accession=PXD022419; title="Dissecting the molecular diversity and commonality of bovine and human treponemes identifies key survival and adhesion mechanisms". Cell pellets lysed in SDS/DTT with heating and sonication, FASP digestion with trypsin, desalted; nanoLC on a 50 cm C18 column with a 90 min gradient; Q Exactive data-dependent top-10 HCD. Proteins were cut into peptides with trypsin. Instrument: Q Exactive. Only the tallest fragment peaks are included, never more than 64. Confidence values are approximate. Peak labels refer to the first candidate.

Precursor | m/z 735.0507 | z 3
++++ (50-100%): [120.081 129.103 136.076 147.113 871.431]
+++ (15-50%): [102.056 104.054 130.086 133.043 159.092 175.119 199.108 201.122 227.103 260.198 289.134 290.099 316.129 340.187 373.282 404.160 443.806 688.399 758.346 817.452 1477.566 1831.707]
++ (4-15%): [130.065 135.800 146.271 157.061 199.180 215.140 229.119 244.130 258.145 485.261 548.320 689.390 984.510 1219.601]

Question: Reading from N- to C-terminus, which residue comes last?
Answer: Residue: lysine (K).

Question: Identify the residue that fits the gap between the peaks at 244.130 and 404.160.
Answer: Peak-to-peak difference 160.030; matches cysteine (C) with carbamidomethylation, residue mass 160.031.

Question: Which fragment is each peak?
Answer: 102.056 Imm-E, 129.103 y_1-H2O, 130.086 y_1-NH3, 133.043 Imm-C(cam), 147.113 y_1, 159.092 Imm-W, 244.130 b_3, 260.198 y_2, 290.099 int SSD, 340.187 int PEL, 373.282 y_3, 404.160 b_4, 688.399 y_5, 758.346 b_7, 817.452 y_6, 871.431 b_8, 984.510 b_9, 1219.601 y_10

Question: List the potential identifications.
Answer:
* SGVC[Carbamidomethyl]KPELLSSDIEWELLK, secure

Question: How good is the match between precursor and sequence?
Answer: Referenced to the computed m/z of 735.0487, the error is +2.7 ppm.